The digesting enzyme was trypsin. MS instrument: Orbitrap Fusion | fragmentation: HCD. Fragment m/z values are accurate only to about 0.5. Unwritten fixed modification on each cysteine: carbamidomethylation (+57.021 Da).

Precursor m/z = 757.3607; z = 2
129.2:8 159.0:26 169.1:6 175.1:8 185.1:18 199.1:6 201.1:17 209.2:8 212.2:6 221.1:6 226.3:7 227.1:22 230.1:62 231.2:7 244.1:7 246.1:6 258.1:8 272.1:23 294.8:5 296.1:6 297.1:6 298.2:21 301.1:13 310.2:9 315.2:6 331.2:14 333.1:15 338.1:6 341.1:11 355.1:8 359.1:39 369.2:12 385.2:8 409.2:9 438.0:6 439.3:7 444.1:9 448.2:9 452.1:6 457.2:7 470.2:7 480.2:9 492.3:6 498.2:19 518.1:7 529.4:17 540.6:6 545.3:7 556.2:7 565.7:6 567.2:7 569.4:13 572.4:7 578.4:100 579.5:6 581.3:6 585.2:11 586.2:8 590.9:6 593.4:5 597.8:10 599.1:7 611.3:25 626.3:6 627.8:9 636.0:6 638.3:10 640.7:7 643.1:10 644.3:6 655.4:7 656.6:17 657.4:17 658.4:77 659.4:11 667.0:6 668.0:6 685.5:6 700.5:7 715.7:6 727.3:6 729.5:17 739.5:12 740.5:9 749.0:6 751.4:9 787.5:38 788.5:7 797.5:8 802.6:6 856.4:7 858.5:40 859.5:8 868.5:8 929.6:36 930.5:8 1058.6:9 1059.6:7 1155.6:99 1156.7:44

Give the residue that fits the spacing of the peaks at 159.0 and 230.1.
For a gap of 71.1, the match is alanine (A), with residue mass 71.0.

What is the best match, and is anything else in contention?
TGAEPEAAEPIDSAR
Conf.: confident

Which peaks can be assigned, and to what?
159.0 = b2, 175.1 = y1, 212.2 = b3-H2O, 230.1 = b3, 246.1 = y2, 315.2 = y3-H2O, 331.2 = a4, 333.1 = y3, 341.1 = b4-H2O, 359.1 = b4, 448.2 = y4, 567.2 = b6-H2O, 578.4 = y11^2+, 585.2 = b6, 638.3 = b7-H2O, 643.1 = y12^2+, 658.4 = y6, 659.4 = y6 isotope, 727.3 = b8, 787.5 = y7, 788.5 = y7 isotope, 856.4 = b9, 858.5 = y8, 859.5 = y8 isotope, 929.6 = y9, 930.5 = y9 isotope, 1058.6 = y10, 1059.6 = y10 isotope, 1155.6 = y11, 1156.7 = y11 isotope